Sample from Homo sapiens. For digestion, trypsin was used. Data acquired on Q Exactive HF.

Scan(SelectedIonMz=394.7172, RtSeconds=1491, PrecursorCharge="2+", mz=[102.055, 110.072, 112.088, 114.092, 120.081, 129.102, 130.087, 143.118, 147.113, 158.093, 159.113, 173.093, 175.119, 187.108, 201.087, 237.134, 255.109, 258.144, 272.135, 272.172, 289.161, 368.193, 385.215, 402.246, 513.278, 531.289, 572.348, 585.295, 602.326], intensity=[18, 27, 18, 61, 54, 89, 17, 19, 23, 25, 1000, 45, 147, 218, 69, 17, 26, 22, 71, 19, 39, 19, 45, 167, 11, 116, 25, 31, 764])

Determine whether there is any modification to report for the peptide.
No.

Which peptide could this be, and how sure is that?
SVAEINR 0.99

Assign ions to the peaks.
imm E (102.055), imm R-17 (112.088), y1-17 (158.093), a2 (159.113), internal AE-28 (173.093), y1 (175.119), b2 (187.108), internal AE (201.087), b3 (258.144), y2-17 (272.135), y2 (289.161), y3 (402.246), y4-18 (513.278), y4 (531.289), y5-17 (585.295), y5 (602.326)

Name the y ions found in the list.
y1, y2, y3, y4 and y5.